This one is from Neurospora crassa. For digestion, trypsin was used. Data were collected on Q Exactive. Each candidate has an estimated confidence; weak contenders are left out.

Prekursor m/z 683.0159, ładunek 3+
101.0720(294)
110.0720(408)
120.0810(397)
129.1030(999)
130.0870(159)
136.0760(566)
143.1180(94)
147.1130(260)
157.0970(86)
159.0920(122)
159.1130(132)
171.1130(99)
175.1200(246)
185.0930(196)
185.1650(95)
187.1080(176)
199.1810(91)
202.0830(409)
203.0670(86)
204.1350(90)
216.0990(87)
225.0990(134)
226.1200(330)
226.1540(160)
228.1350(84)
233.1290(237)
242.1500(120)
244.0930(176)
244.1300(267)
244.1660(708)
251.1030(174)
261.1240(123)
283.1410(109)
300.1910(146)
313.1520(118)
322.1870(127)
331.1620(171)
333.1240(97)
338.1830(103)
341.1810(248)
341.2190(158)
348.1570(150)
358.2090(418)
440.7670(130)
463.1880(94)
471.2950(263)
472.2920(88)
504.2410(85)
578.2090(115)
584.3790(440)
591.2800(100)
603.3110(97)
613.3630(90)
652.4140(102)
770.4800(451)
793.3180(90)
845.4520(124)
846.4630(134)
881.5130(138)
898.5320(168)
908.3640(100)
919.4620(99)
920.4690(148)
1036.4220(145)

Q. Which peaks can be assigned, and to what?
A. y1 +K = 147.1130, y2 +P = 244.1660, y3 +N = 358.2090, y4 +L = 471.2950, y5 +L = 584.3790, y7 +SV = 770.4800, y8 +Q = 898.5320, b2 +DK = 244.1300, b3 +S = 331.1620, b5 +PY = 591.2800, b8 +SDD = 908.3640, b9 +Q = 1036.4220, y1-H2O = 129.1030, y1-NH3 = 130.0870, y2-H2O = 226.1540, y3-NH3 = 341.1810, y8-NH3 = 881.5130, y8-H2O++ = 440.7670, b2-H2O = 226.1200, b3-H2O = 313.1520, internal SP-CO = 157.0970, internal SV-CO = 159.1130, internal SP = 185.0930, internal SV = 187.1080, internal SD = 203.0670, internal QS = 216.0990, internal LN = 228.1350, internal PY-CO = 233.1290, internal QL = 242.1500, internal DQ = 244.0930, internal YS = 251.1030, internal PY = 261.1240, internal SVL = 300.1910, internal LLN = 341.2190, internal SPY = 348.1570, internal PYSDD = 578.2090, Imm-Q = 101.0720, Imm-Y = 136.0760

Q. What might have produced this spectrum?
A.
1. DKSPYSDDQLQSVLLNPK 0.99

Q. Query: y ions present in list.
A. y1, y2, y3, y4, y5, y7 and y8.